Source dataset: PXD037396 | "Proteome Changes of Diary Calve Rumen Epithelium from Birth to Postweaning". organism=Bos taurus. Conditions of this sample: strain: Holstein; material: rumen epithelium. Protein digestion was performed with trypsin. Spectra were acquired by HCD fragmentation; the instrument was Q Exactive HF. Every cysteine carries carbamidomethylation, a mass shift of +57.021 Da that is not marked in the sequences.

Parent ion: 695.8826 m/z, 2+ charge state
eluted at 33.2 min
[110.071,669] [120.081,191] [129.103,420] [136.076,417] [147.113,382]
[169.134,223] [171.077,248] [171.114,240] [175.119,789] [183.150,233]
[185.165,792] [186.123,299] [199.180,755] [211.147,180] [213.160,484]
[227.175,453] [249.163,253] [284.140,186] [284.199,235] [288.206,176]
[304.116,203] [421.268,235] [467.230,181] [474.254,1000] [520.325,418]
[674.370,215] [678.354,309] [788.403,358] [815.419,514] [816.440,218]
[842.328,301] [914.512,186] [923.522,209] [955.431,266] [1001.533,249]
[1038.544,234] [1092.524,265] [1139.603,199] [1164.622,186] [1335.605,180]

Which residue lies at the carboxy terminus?
K, lysine.

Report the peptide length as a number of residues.
Residue count: 13.

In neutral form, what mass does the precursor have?
It comes to 1389.751 Da, via (m/z − 1.00728) × 2.

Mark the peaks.
147.113 y(1), 474.254 y(4), 815.419 y(8), 914.512 y(9), 1001.533 y(10), 227.175 b(2), 129.103 y(1)-H2O, 199.180 a(2), 136.076 imm(Y)

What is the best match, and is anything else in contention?
LLYSVGANVPTEK
Assignment confidence: firm, 99%